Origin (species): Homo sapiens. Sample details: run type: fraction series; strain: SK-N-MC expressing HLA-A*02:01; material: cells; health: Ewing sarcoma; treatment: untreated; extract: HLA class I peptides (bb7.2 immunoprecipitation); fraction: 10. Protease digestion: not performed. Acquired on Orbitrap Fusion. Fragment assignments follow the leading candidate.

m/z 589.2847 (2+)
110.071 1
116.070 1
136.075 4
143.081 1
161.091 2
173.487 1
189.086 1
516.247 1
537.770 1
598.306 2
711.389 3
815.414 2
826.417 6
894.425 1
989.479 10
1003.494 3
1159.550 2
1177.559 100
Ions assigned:
  598.306 y6+
  711.389 y7+
  826.417 y8+
  989.479 y9+
  189.086 b2+
  894.425 b8+
  516.247 b9++
  161.091 a2+
  1177.559 precursor+
  110.071 immonium H
  136.075 immonium Y
Best match: STYDITRGHAG, probability 99%
Modifications: none
Precursor error: +2.1 ppm
Matched intensity: 91%
Bond coverage: 6 of 10
Source protein: Protein PRRC1 (PRRC1, Q96M27)
Residues: 137-147
Species: Homo sapiens
Observed mass: 1176.555 Da